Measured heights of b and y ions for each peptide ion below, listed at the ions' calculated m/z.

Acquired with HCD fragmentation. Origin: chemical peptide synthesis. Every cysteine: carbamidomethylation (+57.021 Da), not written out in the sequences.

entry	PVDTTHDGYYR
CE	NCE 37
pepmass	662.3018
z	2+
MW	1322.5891
175.1190 36.1 y1+
197.1284 19.6 b2+
312.1554 32.7 b3+
405.6801 23.6 y6++
558.2671 100.0 y4+
564.2413 7.8 y9++
613.7755 5.3 y10++
673.2940 48.3 y5+
810.3529 45.3 y6+
911.4006 26.1 y7+
1012.4483 27.2 y8+
1127.4752 56.2 y9+
1226.5437 17.2 y10+

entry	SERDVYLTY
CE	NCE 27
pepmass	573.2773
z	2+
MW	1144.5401
182.0812 65.3 y1+
217.0819 0.8 b2+
283.1288 86.7 y2+
294.1428 0.3 b5++
373.1830 1.6 b3+
375.6745 3.8 b6++
396.2129 2.6 y3+
432.2165 3.8 b7++
465.2400 0.7 y7++
482.7404 17.7 b8++
488.2100 3.8 b4+
559.2762 3.1 y4+
587.2784 14.1 b5+
750.3417 52.3 b6+
863.4258 100.0 b7+
929.4727 1.0 y7+
964.4734 38.8 b8+

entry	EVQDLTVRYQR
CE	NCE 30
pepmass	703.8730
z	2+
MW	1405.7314
175.1190 23.5 y1+
229.1183 4.3 b2+
303.1775 2.9 y2+
357.1768 4.5 b3+
411.7327 1.4 y6++
466.2408 7.0 y3+
468.2747 100.0 y7++
472.2038 5.1 b4+
525.7881 5.3 y8++
589.8174 7.5 y9++
622.3420 1.5 y4+
639.3517 34.9 y10++
721.4104 1.5 y5+
822.4581 1.9 y6+
935.5421 1.4 y7+
941.5051 5.0 b8+
1050.5691 1.5 y8+
1104.5684 1.4 b9+
1232.6270 12.1 b10+